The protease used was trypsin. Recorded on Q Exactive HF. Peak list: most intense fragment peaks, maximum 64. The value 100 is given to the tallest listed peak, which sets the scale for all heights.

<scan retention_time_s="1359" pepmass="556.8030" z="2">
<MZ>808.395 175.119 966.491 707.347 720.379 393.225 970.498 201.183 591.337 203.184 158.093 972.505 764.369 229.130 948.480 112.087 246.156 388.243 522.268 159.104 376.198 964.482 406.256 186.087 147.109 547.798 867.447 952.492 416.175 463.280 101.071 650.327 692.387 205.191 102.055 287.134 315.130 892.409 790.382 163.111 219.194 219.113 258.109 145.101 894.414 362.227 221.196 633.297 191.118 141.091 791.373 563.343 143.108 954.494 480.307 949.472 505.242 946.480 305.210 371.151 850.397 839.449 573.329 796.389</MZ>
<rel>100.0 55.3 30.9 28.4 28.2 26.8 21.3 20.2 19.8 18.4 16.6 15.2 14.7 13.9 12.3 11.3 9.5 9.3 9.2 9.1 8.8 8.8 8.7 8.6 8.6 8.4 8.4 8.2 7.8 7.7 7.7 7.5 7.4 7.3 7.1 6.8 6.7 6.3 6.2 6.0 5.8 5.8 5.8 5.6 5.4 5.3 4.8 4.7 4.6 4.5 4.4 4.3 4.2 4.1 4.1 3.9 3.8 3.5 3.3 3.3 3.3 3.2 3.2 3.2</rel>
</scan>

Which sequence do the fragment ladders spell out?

Converting the precursor at m/z 556.8030 (2+) to neutral mass gives 1111.591 Da.

y series, C-terminal end first, starting from the mass of water plus a proton (19.018):
y1 175.119: +156.101 = R
y2 246.156: +71.037 = A
y3 393.225: +147.069 = F
y4 522.268: +129.043 = E
y5 650.327: +128.059 = Q
y6 707.347: +57.020 = G
Going from the last y ion to the whole peptide (MH+): 405.25 = T with the terminal +304.21

b ladder (N-terminus first), start = proton (1.007):
b1 406.256: +405.249 = T with the terminal +304.21
b2 463.280: +57.024 = G
b3 591.337: +128.057 = Q
b4 720.379: +129.042 = E
b5 867.447: +147.068 = F
Gap from the last b ion to MH+ - H2O: 227.14 = maybe A + R, or L/I + N, or Q + V; order not shown

Peptide match (+304.21)-TGQEFAR; calc. mass 1111.593 Da.

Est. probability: 99%
Marked peaks:
ion	m/z
immonium Q	101.071
immonium E	102.055
immonium R-NH3	112.087
y1-NH3	158.093
y1	175.119
y2-NH3	229.130
y2	246.156
intact tag	305.210
internal-GQE	315.130
y3-NH3	376.198
y3	393.225
b1	406.256
b2	463.280
y4-NH3	505.242
y4	522.268
precursor-H2O^2	547.798
a3	563.343
b3-H2O	573.329
b3	591.337
y5-NH3	633.297
y5	650.327
a4	692.387
y6	707.347
b4	720.379
b5	867.447